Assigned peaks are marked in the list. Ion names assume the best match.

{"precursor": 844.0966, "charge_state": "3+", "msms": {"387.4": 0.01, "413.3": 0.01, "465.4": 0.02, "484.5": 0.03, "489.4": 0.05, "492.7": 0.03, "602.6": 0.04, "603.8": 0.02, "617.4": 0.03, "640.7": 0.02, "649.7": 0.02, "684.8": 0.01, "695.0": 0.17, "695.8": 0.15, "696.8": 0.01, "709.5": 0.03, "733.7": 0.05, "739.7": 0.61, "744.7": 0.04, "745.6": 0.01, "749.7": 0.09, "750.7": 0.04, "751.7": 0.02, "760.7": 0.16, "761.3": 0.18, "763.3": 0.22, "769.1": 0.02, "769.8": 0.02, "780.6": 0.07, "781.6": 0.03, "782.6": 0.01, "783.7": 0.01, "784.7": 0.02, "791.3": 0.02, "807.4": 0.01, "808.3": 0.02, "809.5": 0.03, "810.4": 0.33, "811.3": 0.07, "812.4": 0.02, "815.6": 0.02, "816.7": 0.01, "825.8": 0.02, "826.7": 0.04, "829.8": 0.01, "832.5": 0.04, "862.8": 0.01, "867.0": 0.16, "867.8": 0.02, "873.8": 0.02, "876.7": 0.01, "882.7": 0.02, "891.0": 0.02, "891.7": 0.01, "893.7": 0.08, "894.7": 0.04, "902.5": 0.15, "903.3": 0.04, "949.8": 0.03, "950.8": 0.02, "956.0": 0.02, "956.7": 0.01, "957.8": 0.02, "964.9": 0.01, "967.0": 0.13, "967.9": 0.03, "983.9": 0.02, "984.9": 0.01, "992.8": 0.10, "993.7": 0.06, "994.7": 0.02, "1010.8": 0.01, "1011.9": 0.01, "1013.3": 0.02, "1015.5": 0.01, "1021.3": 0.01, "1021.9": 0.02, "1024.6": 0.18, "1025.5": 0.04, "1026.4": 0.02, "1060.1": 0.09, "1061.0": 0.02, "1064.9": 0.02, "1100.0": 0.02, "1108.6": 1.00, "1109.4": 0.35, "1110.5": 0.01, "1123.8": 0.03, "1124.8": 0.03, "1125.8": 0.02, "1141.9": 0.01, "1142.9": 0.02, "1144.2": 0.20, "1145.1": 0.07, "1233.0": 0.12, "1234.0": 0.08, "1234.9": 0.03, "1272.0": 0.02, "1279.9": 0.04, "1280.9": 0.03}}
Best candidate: not identified

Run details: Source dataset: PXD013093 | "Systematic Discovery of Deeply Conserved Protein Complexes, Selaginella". The sample was sourced from Selaginella moellendorffii. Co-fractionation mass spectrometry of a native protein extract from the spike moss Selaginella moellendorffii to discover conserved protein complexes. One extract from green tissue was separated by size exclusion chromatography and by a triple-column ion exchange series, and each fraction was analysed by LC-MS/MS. Sample details: run type: fraction series; material: green tissue; extract: native protein extract, size exclusion chromatography; fraction: SEC fraction 20. Proteins were proteolysed with trypsin. Acquired on Orbitrap Fusion Lumos. Fragments were measured at unit resolution, so match them within 0.5 m/z.